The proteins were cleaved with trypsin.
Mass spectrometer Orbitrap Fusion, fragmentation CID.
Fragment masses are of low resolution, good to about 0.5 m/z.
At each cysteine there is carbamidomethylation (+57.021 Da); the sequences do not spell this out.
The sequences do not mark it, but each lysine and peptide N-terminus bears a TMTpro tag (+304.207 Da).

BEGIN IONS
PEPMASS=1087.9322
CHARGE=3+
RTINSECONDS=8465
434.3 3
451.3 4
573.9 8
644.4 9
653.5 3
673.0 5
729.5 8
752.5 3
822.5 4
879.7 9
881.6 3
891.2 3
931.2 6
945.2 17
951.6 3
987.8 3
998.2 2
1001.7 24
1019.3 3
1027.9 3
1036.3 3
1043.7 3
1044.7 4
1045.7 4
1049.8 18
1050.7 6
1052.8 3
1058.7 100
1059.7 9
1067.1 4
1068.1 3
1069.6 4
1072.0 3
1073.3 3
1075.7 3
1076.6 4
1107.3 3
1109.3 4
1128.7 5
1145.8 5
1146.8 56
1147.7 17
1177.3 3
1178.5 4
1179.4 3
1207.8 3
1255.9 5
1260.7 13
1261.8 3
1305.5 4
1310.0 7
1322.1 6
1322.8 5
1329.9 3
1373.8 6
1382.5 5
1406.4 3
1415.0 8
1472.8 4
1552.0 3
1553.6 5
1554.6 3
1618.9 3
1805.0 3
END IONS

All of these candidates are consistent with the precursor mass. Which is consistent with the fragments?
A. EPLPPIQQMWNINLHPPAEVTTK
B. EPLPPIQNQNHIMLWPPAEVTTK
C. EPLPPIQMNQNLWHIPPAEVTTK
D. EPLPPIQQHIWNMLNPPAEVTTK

The answer is EPLPPIQQHIWNMLNPPAEVTTK, option D.

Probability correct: 99%
Labelled peaks:
y1	451.3
y8++	573.9
b3	644.4
y3	653.5
b9++	673.0
b10++	729.5
y4	752.5
b11++	822.5
b12++	879.7
y5	881.6
b13++	945.2
b6	951.6
b14++	1001.7
b15-H2O++ or y7	1049.8
b15++	1058.7
b16++	1107.3
y8-H2O	1128.7
y8	1146.8
y8 iso1	1147.7
b8	1207.8
b19++	1255.9
y9	1260.7
y9 iso1	1261.8
y20++	1310.0
y10	1373.8
y22++	1415.0
y12	1618.9
y13	1805.0